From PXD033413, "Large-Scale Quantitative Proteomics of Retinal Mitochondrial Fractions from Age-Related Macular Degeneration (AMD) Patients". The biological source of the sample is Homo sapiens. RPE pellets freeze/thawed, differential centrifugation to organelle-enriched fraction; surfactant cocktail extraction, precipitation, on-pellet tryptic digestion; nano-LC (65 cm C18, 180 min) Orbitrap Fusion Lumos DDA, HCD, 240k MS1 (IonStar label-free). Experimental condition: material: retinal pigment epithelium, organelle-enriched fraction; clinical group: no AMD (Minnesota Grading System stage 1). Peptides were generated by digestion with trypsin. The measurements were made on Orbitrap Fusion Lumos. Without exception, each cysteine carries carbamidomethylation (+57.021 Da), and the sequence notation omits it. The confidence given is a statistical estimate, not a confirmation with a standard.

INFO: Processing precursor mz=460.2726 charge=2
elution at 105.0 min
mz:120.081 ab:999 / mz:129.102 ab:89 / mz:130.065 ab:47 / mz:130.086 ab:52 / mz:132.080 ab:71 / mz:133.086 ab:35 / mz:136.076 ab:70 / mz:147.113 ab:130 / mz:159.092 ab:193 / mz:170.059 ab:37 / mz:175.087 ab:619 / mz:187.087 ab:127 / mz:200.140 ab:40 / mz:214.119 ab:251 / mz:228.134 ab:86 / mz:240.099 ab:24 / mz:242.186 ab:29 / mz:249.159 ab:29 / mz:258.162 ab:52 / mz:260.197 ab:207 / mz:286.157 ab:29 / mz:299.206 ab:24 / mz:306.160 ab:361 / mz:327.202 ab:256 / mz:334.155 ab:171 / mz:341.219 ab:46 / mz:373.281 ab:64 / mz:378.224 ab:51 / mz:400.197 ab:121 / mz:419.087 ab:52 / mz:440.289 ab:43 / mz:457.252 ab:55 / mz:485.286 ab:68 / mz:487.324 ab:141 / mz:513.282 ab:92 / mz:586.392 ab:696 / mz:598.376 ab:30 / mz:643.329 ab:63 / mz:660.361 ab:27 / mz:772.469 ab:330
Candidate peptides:
#1 FWVNILK | near certain, 99%
PTMs: none; Calculated monoisotopic mass: 918.5327 Da; Precursor error: -2.3 ppm; Backbone bonds with an ion: 6 of 6; Order taken from the database: none
Fragment ions: 120.081 -> Imm-F | 129.102 -> y1-H2O | 130.086 -> y1-NH3 | 147.113 -> y1 | 159.092 -> Imm-W | 200.140 -> int(NI-CO) | 214.119 -> int(VN) | 228.134 -> int(NI) | 242.186 -> y2-H2O | 258.162 -> int(WV-CO) | 260.197 -> y2 | 286.157 -> int(WV) | 306.160 -> a2 | 327.202 -> int(VNI) | 334.155 -> b2 | 341.219 -> int(NIL) | 373.281 -> y3 | 378.224 -> y6-NH3^2 | 400.197 -> int(WVN) | 440.289 -> int(VNIL) | 487.324 -> y4 | 513.282 -> int(WVNI) | 586.392 -> y5 | 643.329 -> b5-NH3 | 772.469 -> y6